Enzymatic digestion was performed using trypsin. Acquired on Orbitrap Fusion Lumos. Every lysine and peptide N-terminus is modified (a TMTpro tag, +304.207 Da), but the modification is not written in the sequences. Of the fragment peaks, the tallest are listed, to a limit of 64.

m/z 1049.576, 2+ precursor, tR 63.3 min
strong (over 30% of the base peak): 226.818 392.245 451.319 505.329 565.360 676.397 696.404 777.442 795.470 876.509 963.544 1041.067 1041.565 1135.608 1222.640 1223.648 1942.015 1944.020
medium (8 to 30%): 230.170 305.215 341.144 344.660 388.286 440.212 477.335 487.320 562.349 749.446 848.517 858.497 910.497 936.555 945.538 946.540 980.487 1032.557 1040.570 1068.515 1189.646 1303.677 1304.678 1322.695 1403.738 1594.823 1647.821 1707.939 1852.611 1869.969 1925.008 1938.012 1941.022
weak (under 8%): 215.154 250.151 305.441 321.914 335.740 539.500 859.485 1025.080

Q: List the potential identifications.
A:
- SIGNTVSPQDVMNK (0.99)

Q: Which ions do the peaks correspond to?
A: 1135.608 y_7, 777.442 b_5, 963.544 b_7, 392.245 b_1, 876.509 b_6, 1223.648 y_8 isotope, 696.404 y_3, 451.319 y_1, 1041.565 p-NH3²⁺ isotope, 565.360 y_2, 795.470 y_4, 1222.640 y_8, 676.397 b_4, 505.329 b_2, 1041.067 p-NH3²⁺, 1304.678 y_9-NH3, 1303.677 b_10, 305.215 cleaved tag, 562.349 b_3, 477.335 a_2, 946.540 b_7-H2O isotope, 848.517 a_6, 910.497 y_5, 945.538 b_7-H2O, 858.497 b_6-H2O, 1040.570 p-H2O²⁺, 341.144 PQD internal, 749.446 a_5, 440.212 PQDV internal, 1647.821 b_13, 487.320 b_2-H2O, 859.485 b_6-NH3